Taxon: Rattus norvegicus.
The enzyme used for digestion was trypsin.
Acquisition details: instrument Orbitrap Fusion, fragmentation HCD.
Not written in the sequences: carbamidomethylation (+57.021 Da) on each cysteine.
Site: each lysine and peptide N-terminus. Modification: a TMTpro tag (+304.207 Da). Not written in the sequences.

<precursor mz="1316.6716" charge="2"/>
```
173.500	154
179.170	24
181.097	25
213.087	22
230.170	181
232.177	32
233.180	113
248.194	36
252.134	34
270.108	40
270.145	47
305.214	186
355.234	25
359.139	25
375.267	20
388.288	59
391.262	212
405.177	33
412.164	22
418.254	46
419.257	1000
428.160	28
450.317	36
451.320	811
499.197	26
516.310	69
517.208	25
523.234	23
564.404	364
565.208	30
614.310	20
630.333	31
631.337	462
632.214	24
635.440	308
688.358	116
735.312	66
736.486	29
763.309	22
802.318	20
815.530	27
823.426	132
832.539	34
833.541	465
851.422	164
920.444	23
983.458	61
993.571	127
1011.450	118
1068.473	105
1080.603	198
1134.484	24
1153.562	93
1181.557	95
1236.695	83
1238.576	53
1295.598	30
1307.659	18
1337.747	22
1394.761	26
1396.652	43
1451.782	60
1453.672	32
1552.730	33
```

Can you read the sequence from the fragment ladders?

Given a precursor m/z of 1316.6716 and a charge of 2+, the neutral mass equals 2631.329 Da.

Reading the y ions from the C-terminus, with water plus a proton (19.018) as the start:
y1 451.320: +432.302 = K(+304.21)
y2 564.404: +113.084 = L/I
y3 635.440: +71.036 = A
y4 736.486: +101.046 = T
y5 833.541: +97.055 = P
y6 993.571: +160.030 = C(+57.02)
y7 1080.603: +87.032 = S
y ion 1236.695: +156.092 = perhaps R, or G + V (order unknown)
y ion 1337.747: +101.052 = T
y ion 1394.761: +57.014 = G
y ion 1451.782: +57.021 = G
The last y ion falls 1180.55 short of MH+, which corresponds to a gap, not read here

Start at 1.007 (a proton) and follow the b series from the N-terminus:
b1 419.257: +418.250 = N with the terminal +304.21
b2 516.310: +97.053 = P
b3 631.337: +115.027 = D
b4 688.358: +57.021 = G
b5 851.422: +163.064 = Y
b6 1011.450: +160.028 = C(+57.02)
b7 1068.473: +57.023 = G
b8 1181.557: +113.084 = L/I
b9 1238.576: +57.019 = G
b10 1295.598: +57.022 = G
b11 1396.652: +101.054 = T
b12 1453.672: +57.020 = G
b13 1552.730: +99.058 = V

The match is the peptide NPDGYCGLGGTGVSCPTAIK. Its calculated mass is 2631.328 Da. Note that the steps do not separate L from I.

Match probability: 99%
Labelled peaks:
* 213.09 = int. PD
* 252.13 = int. PTA-H2O
* 270.11 = int. PDG
* 270.15 = int. PTA
* 305.21 = whole tag
* 359.14 = int. CPT
* 391.26 = a1
* 419.26 = b1
* 451.32 = y1
* 516.31 = b2
* 564.40 = y2
* 614.31 = b3-NH3
* 631.34 = b3
* 635.44 = y3
* 688.36 = b4
* 736.49 = y4
* 815.53 = y5-H2O
* 823.43 = a5
* 833.54 = y5
* 851.42 = b5
* 983.46 = a6
* 993.57 = y6
* 1011.45 = b6
* 1068.47 = b7
* 1080.60 = y7
* 1153.56 = a8
* 1181.56 = b8
* 1236.70 = y9
* 1238.58 = b9
* 1295.60 = b10
* 1307.66 = parent-H2O^2+
* 1337.75 = y10
* 1394.76 = y11
* 1396.65 = b11
* 1451.78 = y12
* 1453.67 = b12
* 1552.73 = b13